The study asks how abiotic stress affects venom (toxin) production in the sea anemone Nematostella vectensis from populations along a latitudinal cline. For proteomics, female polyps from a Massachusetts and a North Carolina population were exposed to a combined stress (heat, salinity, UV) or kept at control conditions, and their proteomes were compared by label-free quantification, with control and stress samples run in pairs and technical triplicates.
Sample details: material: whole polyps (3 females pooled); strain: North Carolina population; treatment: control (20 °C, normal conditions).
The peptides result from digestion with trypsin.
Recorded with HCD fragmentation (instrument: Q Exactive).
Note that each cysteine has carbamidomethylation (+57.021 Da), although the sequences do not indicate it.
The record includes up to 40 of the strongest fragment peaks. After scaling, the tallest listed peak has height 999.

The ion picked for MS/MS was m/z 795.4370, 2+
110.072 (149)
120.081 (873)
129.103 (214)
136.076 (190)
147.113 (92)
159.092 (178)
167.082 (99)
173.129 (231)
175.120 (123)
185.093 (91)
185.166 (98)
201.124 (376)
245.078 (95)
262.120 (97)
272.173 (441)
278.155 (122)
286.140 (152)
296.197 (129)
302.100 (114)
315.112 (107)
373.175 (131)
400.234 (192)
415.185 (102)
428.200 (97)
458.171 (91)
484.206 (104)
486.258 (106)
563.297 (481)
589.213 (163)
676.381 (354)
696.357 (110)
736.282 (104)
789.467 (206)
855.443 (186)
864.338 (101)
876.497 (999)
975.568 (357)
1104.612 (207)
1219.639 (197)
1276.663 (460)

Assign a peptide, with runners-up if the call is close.
LSLGDEVSLLYQPR - 0.99

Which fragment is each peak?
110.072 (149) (unassigned)
120.081 (873) (unassigned)
129.103 (214) (unassigned)
136.076 (190) (imm(Y))
147.113 (92) (unassigned)
159.092 (178) (unassigned)
167.082 (99) (unassigned)
173.129 (231) (a2+)
175.120 (123) (y1+)
185.093 (91) (unassigned)
185.166 (98) (unassigned)
201.124 (376) (b2+)
245.078 (95) (int. DE)
262.120 (97) (unassigned)
272.173 (441) (y2+)
278.155 (122) (unassigned)
286.140 (152) (int. LGD)
296.197 (129) (b3-H2O+)
302.100 (114) (int. GDE)
315.112 (107) (unassigned)
373.175 (131) (int. SLGD)
400.234 (192) (y3+)
415.185 (102) (int. LGDE)
428.200 (97) (unassigned)
458.171 (91) (unassigned)
484.206 (104) (unassigned)
486.258 (106) (b5+)
563.297 (481) (y4+)
589.213 (163) (unassigned)
676.381 (354) (y5+)
696.357 (110) (b7-H2O+)
736.282 (104) (unassigned)
789.467 (206) (y6+)
855.443 (186) (unassigned)
864.338 (101) (unassigned)
876.497 (999) (y7+)
975.568 (357) (y8+)
1104.612 (207) (y9+)
1219.639 (197) (y10+)
1276.663 (460) (y11+)

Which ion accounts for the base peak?
The annotation at m/z 876.497 is y7+, which stands for the last 7 residues (SLLYQPR), charge 1+.

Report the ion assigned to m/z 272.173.
Assignment for m/z 272.173: y2+, i.e. the last 2 residues (PR), charge 1+.

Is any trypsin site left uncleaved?
None.